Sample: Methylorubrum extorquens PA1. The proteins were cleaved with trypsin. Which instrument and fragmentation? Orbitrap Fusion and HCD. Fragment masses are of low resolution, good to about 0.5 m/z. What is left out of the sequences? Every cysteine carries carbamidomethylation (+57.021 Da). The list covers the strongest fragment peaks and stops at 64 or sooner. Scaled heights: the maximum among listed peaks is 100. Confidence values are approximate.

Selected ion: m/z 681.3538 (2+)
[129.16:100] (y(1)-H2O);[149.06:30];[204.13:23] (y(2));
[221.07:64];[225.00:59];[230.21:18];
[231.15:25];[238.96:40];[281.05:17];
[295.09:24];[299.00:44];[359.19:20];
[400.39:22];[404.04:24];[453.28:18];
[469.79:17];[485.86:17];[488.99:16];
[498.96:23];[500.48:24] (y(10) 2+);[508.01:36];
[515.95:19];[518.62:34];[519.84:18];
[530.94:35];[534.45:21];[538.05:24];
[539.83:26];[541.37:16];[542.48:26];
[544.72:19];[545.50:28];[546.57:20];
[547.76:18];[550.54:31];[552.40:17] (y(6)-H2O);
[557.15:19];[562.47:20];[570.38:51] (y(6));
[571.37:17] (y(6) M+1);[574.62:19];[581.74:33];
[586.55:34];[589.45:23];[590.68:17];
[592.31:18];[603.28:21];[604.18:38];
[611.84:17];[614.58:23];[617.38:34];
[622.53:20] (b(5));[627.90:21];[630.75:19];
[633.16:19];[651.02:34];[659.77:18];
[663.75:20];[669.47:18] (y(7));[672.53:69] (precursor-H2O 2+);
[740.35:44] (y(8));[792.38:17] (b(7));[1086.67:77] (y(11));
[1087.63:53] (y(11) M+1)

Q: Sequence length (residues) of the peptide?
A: A total of 13 residues.

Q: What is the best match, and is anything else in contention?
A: FKSCVAVAGTHGK
Confidence: near certain

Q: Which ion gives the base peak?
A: The annotation at m/z 129.16 is y(1)-H2O, which stands for the last residue (K), charge 1+ after loss of water.

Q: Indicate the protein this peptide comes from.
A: UDP-N-acetylmuramate--L-alanine ligase (murC, A9VWV4), residues 106 to 118.

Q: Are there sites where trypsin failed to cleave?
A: 1 found, after K2.

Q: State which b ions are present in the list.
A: b5 and b7.